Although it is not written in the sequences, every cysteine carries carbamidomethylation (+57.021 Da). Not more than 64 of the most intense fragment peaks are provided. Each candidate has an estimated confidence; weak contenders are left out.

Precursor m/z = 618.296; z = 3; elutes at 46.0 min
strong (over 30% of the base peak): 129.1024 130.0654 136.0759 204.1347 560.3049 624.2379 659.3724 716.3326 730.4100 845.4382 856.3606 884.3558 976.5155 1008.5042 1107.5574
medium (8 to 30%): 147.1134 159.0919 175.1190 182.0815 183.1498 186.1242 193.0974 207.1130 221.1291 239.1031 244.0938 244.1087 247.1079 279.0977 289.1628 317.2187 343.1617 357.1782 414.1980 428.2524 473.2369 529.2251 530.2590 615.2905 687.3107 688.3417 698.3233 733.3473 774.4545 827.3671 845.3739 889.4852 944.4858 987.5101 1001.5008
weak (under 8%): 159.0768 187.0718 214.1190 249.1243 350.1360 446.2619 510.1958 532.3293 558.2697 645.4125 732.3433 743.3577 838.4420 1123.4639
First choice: TGKGEGWEYDAVNEIGK
Conf.: almost certain, 99%
Close rivals: none close
Calculated monoisotopic mass: 1851.8639 Da | Share of listed intensity explained: 55% | Source protein: ABC transporter, substrate-binding protein, family 3 (TPHV1_150011, A0A0B7GR98) | Position in protein: 58-74 | Measured neutral mass: 1851.866 Da | Order not fixed by the main ion series: T1-G2, K3-E5
Fragment matches:
- immonium Y, 136.0759
- y7+, 730.4100
- y8+, 845.4382
- y5+, 560.3049
- b7+, 716.3326
- y1-H2O+, 129.1024
- y6+, 659.3724
- y9+, 1008.5042
- y2+, 204.1347
- int. NE, 244.0938
- y3+, 317.2187
- a7+, 688.3417
- immonium W, 159.0919
- b8+, 845.3739
- b7-H2O+, 698.3233
- int. AVNE, 414.1980
- int. YD, 279.0977
- int. VNE, 343.1617
- b5+, 473.2369
- b6+, 530.2590
- int. NEI, 357.1782
- y2-H2O+, 186.1242
- b8-H2O+, 827.3671
- y4-H2O+, 428.2524
- y1+, 147.1134
- int. GW, 244.1087
- int. VN, 214.1190
- int. YDA, 350.1360
- y4+, 446.2619
- b10+, 1123.4639
- b2+, 159.0768
- int. GE, 187.0718
Likely co-fragmented peptide: KMSDEIIMLR (2+, m/z 618.33): y1+ 175.1190, y4+ 532.3293, y5+ 645.4125, y6+ 774.4545, y7+ 889.4852, y8+ 976.5155, y9+ 1107.5574

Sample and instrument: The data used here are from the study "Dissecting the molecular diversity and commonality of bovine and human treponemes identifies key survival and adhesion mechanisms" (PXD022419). Sample details: organism: Treponema phagedenis; material: cell pellet. The proteins had been digested by trypsin. Measurements were performed with Q Exactive as the instrument.